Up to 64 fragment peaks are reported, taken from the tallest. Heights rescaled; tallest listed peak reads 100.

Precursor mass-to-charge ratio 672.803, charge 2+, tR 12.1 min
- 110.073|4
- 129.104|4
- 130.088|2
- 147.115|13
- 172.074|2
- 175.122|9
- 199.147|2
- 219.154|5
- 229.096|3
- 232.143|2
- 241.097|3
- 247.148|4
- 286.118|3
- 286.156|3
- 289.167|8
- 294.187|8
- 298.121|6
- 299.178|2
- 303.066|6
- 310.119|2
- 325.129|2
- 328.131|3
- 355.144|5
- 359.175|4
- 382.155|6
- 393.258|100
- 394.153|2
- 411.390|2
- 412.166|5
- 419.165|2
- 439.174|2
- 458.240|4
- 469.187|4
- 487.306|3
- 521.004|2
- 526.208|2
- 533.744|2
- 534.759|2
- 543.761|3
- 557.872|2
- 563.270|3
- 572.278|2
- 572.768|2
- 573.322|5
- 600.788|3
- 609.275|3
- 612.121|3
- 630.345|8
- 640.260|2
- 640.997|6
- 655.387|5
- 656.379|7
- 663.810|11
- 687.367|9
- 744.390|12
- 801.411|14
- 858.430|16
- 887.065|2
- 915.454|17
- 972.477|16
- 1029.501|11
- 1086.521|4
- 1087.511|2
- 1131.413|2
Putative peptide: SGGGGGGGGGGGGGGGLGGR
Estimated probability: 0.99
Next best: none in contention
Modified residues: none | Theoretical neutral mass: 1343.5927 Da | Explained intensity: 45% | Backbone bonds with an ion: 15 of 19 | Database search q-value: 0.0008 | Protein match: Serine/arginine-rich splicing factor x16 (x16, Q9V3V0) | Neutral mass: 1343.591 Da
Ions assigned:
- y1, 175.122
- y2, 232.143
- y3, 289.167
- y7, 573.322
- y8, 630.345
- y9, 687.367
- y10, 744.390
- y11, 801.411
- y12, 858.430
- y13, 915.454
- y14, 972.477
- y15, 1029.501
- y16, 1086.521
- y16++, 543.761
- y17++, 572.278
- y18++, 600.788
- b4-H2O, 241.097
- b5-H2O, 298.121
- b6-H2O, 355.144
- b7-H2O, 412.166
- b8-H2O, 469.187
- b9-H2O, 526.208
- b11-H2O, 640.260
- precursor-H2O++, 663.810
- GGG internal, 172.074
- GGGG internal, 229.096

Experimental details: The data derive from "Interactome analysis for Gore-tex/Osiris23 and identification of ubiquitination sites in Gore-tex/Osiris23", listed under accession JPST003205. Sample origin: Drosophila melanogaster. The study asks how the ER protein Gore-tex/Osiris23 (Gox) drives nanopore formation in Drosophila olfactory hair cuticle through ER-phagy and endocytosis. Affinity purification mass spectrometry of tagged Gox expressed in S2 cells was used to find interacting proteins, and a PTM analysis mapped Gox ubiquitination sites. Recorded for this sample: strain: Schneider 2 (S2) cells; material: cultured cells; medium: Sf-900II serum-free medium. Digestion protease: trypsin.